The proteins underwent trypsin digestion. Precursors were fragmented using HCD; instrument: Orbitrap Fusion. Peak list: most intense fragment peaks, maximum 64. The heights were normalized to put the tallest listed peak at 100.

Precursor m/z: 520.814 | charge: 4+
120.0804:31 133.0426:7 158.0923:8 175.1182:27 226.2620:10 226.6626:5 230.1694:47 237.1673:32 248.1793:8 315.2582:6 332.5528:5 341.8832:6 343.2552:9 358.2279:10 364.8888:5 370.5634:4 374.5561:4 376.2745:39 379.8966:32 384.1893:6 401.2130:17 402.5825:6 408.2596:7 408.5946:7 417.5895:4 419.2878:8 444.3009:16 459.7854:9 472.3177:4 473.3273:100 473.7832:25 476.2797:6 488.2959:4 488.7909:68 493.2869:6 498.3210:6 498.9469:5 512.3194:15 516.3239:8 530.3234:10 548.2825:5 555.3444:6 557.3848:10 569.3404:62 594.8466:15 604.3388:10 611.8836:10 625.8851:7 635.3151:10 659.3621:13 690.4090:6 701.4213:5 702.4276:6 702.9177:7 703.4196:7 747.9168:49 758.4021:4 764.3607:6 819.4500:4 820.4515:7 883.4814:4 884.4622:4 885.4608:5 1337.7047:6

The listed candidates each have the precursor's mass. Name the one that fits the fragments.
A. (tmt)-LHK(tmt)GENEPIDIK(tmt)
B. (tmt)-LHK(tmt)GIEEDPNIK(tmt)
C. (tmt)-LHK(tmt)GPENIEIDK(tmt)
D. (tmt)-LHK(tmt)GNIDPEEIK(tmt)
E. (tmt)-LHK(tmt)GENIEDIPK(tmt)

E

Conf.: 0.99
Identified fragments:
- y1, 376.2745
- y2, 473.3273
- y2^2+, 237.1673
- b1, 343.2552
- b3^2+, 419.2878
- b5^2+, 512.3194
- b5^3+, 341.8832
- b6^2+, 569.3404
- b6^3+, 379.8966
- b7^2+, 625.8851
- b7^3+, 417.5895
- b8^2+, 690.4090
- b9^2+, 747.9168
- b9^3+, 498.9469
- a1, 315.2582
- cleaved tag, 230.1694